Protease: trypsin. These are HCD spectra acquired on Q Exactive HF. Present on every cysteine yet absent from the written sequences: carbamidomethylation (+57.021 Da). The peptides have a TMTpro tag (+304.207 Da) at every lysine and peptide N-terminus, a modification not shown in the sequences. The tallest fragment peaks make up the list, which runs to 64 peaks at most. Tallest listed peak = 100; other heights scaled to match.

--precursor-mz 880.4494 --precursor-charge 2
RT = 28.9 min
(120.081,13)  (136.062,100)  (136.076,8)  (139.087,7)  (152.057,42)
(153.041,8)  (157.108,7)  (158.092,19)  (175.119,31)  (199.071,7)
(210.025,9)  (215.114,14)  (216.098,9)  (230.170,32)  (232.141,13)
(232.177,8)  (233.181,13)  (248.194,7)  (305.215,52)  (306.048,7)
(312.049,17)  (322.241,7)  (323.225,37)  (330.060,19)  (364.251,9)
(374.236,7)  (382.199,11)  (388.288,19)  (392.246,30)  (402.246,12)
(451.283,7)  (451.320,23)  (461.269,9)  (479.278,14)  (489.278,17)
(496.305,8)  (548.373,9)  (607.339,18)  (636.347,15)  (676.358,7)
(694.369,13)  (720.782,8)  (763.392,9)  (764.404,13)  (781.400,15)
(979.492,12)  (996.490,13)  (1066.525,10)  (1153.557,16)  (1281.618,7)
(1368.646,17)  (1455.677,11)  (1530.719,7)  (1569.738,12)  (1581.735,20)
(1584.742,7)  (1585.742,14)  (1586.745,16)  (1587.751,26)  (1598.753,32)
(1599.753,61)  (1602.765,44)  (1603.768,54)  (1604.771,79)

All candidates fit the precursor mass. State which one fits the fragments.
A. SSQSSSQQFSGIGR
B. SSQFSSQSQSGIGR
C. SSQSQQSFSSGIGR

Answer: A

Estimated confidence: 0.99
Identified fragments: 120.081 -> Imm-F | 157.108 -> y1-H2O | 158.092 -> y1-NH3 | 175.119 -> y1 | 215.114 -> y2-NH3 | 232.141 -> y2 | 305.215 -> cleaved tag | 364.251 -> a1 | 392.246 -> b1 | 402.246 -> y4 | 451.283 -> a2 | 461.269 -> b2-H2O | 479.278 -> b2 | 489.278 -> y5 | 607.339 -> b3 | 636.347 -> y6 | 676.358 -> b4-H2O | 694.369 -> b4 | 763.392 -> b5-H2O | 764.404 -> y7 | 781.400 -> b5 | 979.492 -> y9 | 996.490 -> b7 | 1066.525 -> y10 | 1153.557 -> y11 | 1281.618 -> y12 | 1368.646 -> y13